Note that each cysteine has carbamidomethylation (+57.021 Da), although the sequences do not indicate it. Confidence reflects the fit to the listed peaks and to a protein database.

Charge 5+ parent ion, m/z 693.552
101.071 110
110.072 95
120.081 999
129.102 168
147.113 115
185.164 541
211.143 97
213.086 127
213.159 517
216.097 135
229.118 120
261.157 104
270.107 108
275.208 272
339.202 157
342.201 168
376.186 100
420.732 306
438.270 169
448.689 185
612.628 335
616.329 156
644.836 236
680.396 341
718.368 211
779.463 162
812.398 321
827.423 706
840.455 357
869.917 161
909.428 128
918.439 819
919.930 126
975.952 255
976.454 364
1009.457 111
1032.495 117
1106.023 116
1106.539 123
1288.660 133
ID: VLEPLGAVTTGSQFLDPDGMFPNHIPNPEDKK
Est. probability: 99%
Mods: none; Chemical formula: C155H239N39O49S; Explained intensity: 89%; Precursor neutral mass: 3462.724 Da; Residues whose order the peaks leave open: V1-L2, P4-A7, T9-Q13, G19-M20, P22-I25, P26-N27, P28-D30
Peak labels:
- y1, 147.113
- y2, 275.208
- y5, 616.329
- y7, 827.423
- y11, 1288.660
- y11^2, 644.836
- y12^2, 718.368
- y14^2, 812.398
- y15^2, 869.917
- y16^2, 918.439
- y16^3, 612.628
- y17^2, 975.952
- y18^2, 1032.495
- y19^2, 1106.023
- b2, 213.159
- b3, 342.201
- b7, 680.396
- b8, 779.463
- b31^3, 1106.539
- y1-H2O, 129.102
- y16-H2O^2, 909.428
- a2, 185.164
- internal-PL, 211.143
- internal-DP, 213.086
- internal-SQ, 216.097
- internal-LD, 229.118
- internal-FL, 261.157
- internal-PDG, 270.107
- internal-PLGA, 339.202
- internal-FLD, 376.186
- internal-PLGAV, 438.270
- immonium Q, 101.071
- immonium H, 110.072
- immonium F, 120.081
- y17^2 isotope, 976.454

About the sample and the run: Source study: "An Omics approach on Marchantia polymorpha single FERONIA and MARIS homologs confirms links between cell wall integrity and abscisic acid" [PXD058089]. Material from Marchantia polymorpha was analysed. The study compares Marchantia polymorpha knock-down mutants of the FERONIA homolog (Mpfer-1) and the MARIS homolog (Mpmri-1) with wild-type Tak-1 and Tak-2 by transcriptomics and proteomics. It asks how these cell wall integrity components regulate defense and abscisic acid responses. Peptides were generated by digestion with trypsin. MS/MS on Q Exactive Plus, fragmentation by HCD.